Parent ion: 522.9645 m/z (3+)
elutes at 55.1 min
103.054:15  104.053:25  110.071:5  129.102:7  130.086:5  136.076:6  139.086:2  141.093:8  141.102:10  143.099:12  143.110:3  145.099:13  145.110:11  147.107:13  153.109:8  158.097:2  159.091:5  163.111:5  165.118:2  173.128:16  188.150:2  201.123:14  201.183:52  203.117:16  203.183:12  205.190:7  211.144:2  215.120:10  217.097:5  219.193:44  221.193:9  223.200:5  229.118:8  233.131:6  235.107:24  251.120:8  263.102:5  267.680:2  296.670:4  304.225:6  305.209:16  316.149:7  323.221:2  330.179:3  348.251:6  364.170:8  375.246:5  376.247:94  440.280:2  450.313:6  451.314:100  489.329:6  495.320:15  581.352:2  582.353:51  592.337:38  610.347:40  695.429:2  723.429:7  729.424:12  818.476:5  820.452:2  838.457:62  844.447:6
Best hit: [iTRAQ8plex]-AFSLDFMK[iTRAQ8plex] (99%)
Mods: an iTRAQ 8-plex tag on the N-terminus and an iTRAQ 8-plex tag on K8
Mass error: -1.3 ppm
Backbone bonds with an ion: 6 of 7
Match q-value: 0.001
Measured neutral mass: 1565.872 Da
Residues the ladder does not order: F2-S3
Marked peaks:
103.054:15[?]  104.053:25[imm M]  110.071:5[?]  129.102:7[?]  130.086:5[?]  136.076:6[?]  139.086:2[?]  141.093:8[?]  141.102:10[?]  143.099:12[?]  143.110:3[?]  145.099:13[?]  145.110:11[?]  147.107:13[?]  153.109:8[?]  158.097:2[?]  159.091:5[?]  163.111:5[?]  165.118:2[?]  173.128:16[SL-CO internal]  188.150:2[?]  201.123:14[SL internal]  201.183:52[?]  203.117:16[?]  203.183:12[?]  205.190:7[?]  211.144:2[?]  215.120:10[?]  217.097:5[FS-H2O internal]  219.193:44[?]  221.193:9[?]  223.200:5[?]  229.118:8[LD internal]  233.131:6[?]  235.107:24[FS internal]  251.120:8[?]  263.102:5[DF internal]  267.680:2[?]  296.670:4[?]  304.225:6[?]  305.209:16[intact tag]  316.149:7[SLD internal]  323.221:2[?]  330.179:3[?]  348.251:6[a_1]  364.170:8[?]  375.246:5[?]  376.247:94[b_1]  440.280:2[?]  450.313:6[?]  451.314:100[y_1]  489.329:6[?]  495.320:15[a_2]  581.352:2[?]  582.353:51[y_2]  592.337:38[b_3-H2O]  610.347:40[b_3]  695.429:2[a_4]  723.429:7[b_4]  729.424:12[y_3]  818.476:5[?]  820.452:2[b_5-H2O]  838.457:62[b_5]  844.447:6[y_4]

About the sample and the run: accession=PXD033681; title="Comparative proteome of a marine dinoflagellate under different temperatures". Sampled organism(s): Prorocentrum donghaiense. Experimental condition: material: cells; medium: K medium in filtered seawater (30 psu); itraq mix: 19, 22, 25 and 28 °C, two biological replicates each. Digestion was done with trypsin. Recorded with HCD fragmentation (instrument: Q Exactive).